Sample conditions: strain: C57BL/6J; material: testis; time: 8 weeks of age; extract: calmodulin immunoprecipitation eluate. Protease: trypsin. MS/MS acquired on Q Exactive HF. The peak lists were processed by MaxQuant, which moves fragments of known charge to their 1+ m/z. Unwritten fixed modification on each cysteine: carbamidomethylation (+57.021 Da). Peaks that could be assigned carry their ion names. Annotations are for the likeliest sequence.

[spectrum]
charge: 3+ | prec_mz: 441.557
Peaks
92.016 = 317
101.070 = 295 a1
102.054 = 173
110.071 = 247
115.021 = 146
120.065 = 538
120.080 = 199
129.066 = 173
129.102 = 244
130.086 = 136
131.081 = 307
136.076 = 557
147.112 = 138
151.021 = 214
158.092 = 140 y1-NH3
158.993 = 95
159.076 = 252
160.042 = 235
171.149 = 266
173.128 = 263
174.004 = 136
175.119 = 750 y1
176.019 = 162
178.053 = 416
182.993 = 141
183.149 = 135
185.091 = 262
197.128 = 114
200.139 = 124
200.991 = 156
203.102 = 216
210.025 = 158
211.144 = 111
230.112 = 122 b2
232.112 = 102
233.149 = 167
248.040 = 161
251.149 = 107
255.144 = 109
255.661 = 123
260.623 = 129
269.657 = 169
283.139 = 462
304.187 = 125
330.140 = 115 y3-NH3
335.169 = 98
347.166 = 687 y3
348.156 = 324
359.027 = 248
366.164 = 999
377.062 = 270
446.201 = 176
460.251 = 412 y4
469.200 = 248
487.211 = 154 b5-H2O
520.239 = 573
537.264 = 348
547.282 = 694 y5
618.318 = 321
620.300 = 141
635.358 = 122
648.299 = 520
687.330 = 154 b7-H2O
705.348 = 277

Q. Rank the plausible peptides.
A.
1) QTTSSLSASLGDR: near certain

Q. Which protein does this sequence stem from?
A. Ig kappa chain V-V region MOPC 173 (P01643), residues 6 to 18; it is shared, with other genes numbering 10.

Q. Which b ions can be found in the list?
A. b2.

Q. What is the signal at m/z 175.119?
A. m/z 175.119 is due to y1, that is, the last residue (R), charge 1+.